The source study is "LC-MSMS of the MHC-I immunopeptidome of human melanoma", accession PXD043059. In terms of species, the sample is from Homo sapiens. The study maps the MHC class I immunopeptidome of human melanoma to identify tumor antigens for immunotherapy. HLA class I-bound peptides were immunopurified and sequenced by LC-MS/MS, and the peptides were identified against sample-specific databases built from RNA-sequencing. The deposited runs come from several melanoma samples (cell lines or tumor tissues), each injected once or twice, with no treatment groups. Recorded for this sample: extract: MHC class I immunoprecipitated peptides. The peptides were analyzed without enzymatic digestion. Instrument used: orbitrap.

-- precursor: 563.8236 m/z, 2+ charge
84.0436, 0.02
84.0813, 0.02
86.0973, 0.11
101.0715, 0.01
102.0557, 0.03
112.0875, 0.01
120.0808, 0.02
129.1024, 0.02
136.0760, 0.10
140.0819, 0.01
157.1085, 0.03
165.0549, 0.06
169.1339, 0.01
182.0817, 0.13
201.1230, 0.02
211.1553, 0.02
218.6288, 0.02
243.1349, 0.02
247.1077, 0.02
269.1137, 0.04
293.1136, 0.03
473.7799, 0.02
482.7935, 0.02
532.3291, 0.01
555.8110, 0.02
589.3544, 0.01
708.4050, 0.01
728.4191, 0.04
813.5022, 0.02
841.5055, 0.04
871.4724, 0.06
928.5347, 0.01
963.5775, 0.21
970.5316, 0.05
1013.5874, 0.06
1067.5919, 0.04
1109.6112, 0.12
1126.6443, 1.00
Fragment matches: 1126.6443 precursor | 182.0817 y(1) | 86.0973 imm(L/I) | 136.0760 imm(Y) | 871.4724 y(7) | 970.5316 y(8) | 269.1137 y(2) | 728.4191 b(6)-NH3 | 841.5055 b(7)-NH3 | 532.3291 b(4) | 928.5347 b(8)-NH3 | 708.4050 y(6) | 112.0875 imm(R-NH3) | 589.3544 b(5)
Best match: RVYIGRLSY, probability 0.99
Modified residues: none; Calculated mass: 1125.6295 Da; Precursor error: +2.8 ppm; Backbone bonds with an ion: 7 of 8; Order not fixed by the main ion series: R6-L7